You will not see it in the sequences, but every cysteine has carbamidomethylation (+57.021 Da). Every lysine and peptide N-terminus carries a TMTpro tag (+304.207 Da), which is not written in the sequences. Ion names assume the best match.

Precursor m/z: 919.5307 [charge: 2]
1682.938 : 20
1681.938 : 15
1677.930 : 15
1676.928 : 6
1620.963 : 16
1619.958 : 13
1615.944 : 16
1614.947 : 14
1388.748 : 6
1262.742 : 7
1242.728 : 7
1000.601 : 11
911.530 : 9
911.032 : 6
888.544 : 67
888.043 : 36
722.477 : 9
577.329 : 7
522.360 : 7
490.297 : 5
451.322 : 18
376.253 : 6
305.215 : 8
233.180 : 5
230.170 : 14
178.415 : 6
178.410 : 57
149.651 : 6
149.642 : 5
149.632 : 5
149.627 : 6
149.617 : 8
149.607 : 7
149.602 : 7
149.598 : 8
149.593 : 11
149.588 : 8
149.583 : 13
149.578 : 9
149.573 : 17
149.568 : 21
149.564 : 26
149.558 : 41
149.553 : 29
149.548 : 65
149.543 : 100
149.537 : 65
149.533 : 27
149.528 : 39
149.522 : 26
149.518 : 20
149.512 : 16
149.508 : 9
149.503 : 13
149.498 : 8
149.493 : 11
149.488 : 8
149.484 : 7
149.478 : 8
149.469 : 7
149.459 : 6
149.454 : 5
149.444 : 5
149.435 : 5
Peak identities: {"451.32": "y1 +K", "522.36": "y2 +A", "722.48": "y4 +SL", "376.25": "b1 +A", "490.30": "b2 +N", "577.33": "b3 +S", "305.22": "tag ion"}
Top candidate: ANSPEEAISLAK 0.65

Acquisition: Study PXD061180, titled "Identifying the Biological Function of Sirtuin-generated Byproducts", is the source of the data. The biological material was derived from Homo sapiens. Recorded for this sample: strain: HCT116; material: cell lysate; extract: soluble fraction after 48-58 °C heat gradient; multiplexed treatments: water control, O-acetyl-ADP-ribose, ADP-ribose, nicotinamide, NAD, AMP (1 mM each). Proteins were cut into peptides with trypsin. Recorded with HCD fragmentation (instrument: Orbitrap Fusion Lumos).